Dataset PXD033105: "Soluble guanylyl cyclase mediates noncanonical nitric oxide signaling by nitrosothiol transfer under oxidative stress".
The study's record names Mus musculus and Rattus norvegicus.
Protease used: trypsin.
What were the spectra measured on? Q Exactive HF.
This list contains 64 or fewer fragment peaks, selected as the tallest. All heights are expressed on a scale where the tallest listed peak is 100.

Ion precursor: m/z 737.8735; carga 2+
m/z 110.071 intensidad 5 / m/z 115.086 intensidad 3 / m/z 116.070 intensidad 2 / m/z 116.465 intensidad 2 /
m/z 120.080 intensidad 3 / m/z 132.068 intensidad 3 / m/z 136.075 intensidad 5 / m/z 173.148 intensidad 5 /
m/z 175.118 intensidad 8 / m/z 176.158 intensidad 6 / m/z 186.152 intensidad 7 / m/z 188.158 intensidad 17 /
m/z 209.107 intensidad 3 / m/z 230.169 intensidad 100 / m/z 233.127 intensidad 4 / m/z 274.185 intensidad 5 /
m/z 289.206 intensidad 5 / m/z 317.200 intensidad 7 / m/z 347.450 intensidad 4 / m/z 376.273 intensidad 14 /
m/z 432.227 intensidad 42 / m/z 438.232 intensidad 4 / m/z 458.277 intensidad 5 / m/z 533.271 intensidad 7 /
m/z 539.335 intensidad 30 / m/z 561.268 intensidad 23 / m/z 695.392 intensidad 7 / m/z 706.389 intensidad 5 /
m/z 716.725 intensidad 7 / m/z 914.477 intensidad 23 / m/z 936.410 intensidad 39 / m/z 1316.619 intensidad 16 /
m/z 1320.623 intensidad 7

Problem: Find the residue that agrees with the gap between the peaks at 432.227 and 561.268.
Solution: gap=129.041; residue=glutamate (E); residue mass=129.043

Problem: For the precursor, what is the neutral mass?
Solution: Result 1473.732 Da; calc: (m/z − 1.00728) × 2.

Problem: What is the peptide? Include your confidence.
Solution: (tmt)-SDEPYDYK(tmt)
Confidence: 0.99

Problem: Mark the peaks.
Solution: 376.273 = y1 | 539.335 = y2 | 914.477 = y5 | 317.200 = b1 | 432.227 = b2 | 561.268 = b3 | 936.410 = b6 | 289.206 = a1 | 533.271 = a3 | 136.075 = imm(Y) | 230.169 = cleaved tag

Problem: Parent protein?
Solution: Kynurenine--oxoglutarate transaminase 3 (Kyat3, Q71RI9, Mus musculus), residues 390 to 397; number of other genes with the same peptide: 2.

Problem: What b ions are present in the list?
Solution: b1, b2, b3 and b6.